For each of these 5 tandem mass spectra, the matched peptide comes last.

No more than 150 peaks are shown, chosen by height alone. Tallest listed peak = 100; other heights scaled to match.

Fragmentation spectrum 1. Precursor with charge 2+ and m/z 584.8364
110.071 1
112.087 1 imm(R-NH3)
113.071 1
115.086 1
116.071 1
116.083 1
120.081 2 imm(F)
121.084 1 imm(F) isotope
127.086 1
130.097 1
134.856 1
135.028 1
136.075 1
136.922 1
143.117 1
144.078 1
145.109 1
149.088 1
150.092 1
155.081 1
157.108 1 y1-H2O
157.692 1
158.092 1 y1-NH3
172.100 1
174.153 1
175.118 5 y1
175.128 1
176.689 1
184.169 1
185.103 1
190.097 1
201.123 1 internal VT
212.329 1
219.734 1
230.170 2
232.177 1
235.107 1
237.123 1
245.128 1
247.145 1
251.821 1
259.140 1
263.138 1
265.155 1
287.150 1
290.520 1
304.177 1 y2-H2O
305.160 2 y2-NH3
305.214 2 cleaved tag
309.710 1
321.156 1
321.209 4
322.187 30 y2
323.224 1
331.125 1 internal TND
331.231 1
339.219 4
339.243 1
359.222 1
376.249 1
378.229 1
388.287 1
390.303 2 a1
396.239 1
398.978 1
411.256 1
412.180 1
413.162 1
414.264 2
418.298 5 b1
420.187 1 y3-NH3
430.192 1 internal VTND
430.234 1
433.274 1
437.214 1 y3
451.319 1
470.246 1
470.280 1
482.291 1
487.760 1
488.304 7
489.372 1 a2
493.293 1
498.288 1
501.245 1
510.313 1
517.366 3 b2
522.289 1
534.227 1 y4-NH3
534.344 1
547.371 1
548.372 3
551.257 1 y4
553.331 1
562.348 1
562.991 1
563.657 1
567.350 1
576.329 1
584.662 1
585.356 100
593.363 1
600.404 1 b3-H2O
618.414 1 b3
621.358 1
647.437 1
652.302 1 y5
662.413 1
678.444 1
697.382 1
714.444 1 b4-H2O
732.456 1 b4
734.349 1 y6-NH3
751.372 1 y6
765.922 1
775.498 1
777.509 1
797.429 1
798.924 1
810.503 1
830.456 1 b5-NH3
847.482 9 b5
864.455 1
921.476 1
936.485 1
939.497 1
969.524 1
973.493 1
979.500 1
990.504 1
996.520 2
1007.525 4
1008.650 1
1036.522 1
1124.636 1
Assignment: [TMTpro]-IVTNDFR - 99%
Modifications: a TMTpro tag on the N-terminus; Calculated monoisotopic mass: 1167.6573 Da; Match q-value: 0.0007; Taxon: Mus musculus

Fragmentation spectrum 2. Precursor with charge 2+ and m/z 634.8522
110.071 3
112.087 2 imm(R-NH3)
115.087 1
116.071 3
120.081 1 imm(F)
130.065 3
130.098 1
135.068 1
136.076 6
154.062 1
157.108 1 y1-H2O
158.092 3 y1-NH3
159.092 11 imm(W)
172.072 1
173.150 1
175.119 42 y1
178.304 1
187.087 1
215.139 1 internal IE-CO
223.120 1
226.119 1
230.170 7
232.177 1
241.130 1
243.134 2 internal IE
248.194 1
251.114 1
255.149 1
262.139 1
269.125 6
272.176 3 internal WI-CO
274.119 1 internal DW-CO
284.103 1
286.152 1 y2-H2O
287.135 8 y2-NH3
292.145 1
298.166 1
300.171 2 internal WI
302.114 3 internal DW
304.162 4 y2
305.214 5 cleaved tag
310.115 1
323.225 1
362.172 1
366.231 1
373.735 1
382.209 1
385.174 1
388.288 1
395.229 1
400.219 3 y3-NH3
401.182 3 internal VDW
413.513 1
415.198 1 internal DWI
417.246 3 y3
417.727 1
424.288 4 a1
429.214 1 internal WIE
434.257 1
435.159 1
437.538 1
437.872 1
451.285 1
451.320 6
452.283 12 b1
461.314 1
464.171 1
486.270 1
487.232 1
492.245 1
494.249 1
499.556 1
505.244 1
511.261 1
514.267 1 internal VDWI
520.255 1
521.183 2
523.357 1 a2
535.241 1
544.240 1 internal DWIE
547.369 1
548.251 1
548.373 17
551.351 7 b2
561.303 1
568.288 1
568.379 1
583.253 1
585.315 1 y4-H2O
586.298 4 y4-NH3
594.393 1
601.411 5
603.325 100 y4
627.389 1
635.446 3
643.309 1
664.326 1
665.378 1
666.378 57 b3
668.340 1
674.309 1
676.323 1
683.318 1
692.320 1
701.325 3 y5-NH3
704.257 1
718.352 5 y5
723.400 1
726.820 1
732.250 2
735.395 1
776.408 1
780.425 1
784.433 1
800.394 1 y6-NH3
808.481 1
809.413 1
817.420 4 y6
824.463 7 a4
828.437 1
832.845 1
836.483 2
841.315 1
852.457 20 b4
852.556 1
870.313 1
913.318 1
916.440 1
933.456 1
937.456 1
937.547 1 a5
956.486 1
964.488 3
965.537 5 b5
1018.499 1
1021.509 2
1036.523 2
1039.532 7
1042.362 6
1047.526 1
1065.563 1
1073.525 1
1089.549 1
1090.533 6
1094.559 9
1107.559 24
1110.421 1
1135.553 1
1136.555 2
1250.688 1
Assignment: [TMTpro]-FVDWIER - 99%
Modifications: a TMTpro tag on the N-terminus; Calculated monoisotopic mass: 1267.6886 Da; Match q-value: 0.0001; Taxon: Mus musculus

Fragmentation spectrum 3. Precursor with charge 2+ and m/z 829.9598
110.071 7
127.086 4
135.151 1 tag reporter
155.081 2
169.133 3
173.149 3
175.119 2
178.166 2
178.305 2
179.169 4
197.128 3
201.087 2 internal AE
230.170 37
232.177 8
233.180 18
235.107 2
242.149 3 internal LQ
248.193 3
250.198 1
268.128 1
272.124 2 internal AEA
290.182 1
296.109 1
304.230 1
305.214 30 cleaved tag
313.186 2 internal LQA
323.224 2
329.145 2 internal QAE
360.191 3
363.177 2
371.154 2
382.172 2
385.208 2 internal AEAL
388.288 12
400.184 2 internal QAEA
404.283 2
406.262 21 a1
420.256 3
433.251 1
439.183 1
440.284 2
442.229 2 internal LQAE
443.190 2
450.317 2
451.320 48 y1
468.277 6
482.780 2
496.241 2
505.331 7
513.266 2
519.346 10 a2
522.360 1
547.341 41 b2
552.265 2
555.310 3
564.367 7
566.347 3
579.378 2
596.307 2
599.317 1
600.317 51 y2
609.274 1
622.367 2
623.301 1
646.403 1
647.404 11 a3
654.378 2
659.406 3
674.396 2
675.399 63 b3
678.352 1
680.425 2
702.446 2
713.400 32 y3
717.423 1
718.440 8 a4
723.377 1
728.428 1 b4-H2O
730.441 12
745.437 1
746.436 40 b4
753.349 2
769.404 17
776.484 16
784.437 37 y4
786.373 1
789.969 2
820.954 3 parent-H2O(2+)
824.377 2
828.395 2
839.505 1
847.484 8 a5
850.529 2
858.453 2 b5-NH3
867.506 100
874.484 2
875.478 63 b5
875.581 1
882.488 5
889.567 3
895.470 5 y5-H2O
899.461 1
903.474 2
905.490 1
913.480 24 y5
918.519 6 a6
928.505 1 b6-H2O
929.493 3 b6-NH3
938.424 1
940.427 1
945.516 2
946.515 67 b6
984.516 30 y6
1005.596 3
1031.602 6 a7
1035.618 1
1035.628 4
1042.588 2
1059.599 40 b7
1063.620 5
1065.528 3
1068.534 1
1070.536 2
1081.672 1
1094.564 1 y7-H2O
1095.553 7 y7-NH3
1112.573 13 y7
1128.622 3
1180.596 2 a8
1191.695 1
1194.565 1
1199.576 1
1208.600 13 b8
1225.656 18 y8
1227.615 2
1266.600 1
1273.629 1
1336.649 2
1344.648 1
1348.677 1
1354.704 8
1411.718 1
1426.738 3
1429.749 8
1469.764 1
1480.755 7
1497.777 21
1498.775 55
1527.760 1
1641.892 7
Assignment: [+304.2071]-ELQAEALC[+45.9877]K[+304.2071] - 90%
Taxon: Mus musculus

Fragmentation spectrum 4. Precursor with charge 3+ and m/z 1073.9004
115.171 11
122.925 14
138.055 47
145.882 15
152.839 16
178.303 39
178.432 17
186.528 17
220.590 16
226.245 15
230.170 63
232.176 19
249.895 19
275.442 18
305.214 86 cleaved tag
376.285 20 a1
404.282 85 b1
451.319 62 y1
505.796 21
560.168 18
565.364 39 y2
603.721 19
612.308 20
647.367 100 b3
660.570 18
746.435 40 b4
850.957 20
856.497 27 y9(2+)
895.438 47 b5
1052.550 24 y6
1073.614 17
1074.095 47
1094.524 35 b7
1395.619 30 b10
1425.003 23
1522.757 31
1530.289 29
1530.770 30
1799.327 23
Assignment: [+304.2071]-VQDVC[+45.9877]AQGEDILNK[+304.2071]EETQNK[+304.2071] - 90%
Taxon: Mus musculus

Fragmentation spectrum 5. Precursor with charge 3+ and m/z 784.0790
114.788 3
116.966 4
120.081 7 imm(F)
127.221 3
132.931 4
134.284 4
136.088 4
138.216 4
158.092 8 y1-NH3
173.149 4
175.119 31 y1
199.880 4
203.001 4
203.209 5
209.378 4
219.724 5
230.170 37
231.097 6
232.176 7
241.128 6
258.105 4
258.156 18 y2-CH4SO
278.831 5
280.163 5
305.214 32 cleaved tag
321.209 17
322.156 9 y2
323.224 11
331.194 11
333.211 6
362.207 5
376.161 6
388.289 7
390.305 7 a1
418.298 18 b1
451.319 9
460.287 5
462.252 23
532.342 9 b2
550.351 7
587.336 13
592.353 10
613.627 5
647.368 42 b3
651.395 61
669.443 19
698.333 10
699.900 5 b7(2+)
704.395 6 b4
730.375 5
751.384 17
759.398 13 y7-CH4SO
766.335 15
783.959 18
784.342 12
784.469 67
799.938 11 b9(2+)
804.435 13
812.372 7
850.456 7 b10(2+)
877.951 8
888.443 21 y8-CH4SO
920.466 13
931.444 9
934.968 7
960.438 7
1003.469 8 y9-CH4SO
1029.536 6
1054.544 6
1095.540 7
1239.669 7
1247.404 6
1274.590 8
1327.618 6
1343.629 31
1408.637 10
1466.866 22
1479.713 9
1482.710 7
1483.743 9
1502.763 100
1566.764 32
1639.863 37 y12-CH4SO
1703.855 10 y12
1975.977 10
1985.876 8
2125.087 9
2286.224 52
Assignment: [TMTpro]-LNDGFK[TMTpro]DEATVTEM[Oxidation]R - 99%
Modifications: a TMTpro tag on the N-terminus, a TMTpro tag on K6 and oxidation on M14; Calculated monoisotopic mass: 2349.2132 Da; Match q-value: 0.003; Taxon: Mus musculus

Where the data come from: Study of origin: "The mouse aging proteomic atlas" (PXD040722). The biological source of the sample is Mus musculus. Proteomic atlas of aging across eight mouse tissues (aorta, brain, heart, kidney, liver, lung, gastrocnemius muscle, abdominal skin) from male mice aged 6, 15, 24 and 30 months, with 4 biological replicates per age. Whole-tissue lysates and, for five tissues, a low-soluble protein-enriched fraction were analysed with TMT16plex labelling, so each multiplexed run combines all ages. The proteins were cleaved with trypsin. Instrument of acquisition: Orbitrap Fusion Lumos.